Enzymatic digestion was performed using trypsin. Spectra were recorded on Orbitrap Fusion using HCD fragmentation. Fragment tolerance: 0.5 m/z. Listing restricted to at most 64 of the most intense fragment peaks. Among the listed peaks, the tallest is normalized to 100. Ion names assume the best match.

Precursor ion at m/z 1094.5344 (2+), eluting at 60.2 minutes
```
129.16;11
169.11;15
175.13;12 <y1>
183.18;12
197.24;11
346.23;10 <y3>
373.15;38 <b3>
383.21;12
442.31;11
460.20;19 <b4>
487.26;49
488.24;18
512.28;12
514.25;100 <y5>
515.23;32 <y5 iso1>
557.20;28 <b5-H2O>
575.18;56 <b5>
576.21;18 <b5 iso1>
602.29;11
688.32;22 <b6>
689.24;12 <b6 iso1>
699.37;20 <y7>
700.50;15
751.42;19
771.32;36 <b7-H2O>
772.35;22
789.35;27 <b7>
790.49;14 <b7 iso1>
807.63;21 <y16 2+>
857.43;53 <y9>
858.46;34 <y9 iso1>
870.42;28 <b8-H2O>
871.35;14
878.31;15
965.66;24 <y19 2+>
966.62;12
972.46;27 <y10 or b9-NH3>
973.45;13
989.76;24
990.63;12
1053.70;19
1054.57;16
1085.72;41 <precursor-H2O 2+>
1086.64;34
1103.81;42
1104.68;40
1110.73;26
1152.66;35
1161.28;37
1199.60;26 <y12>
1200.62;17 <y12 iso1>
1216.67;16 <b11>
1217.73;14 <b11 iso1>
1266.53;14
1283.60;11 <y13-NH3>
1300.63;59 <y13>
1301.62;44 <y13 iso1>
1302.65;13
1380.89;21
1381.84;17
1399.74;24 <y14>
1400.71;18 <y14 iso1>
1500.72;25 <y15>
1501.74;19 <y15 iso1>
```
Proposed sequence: [Gln->pyro-Glu]-QFNSDITVTNLDGTGKPANGR
Posterior probability: 99%
Precursor mass error: -0.6 ppm
Bond coverage: 14 of 20
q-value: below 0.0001
Observed mass: 2187.054 Da
Order not shown by the fragments: Q1-F2, N10-L11, G13-T14, G15-K16, P17-A18, N19-G20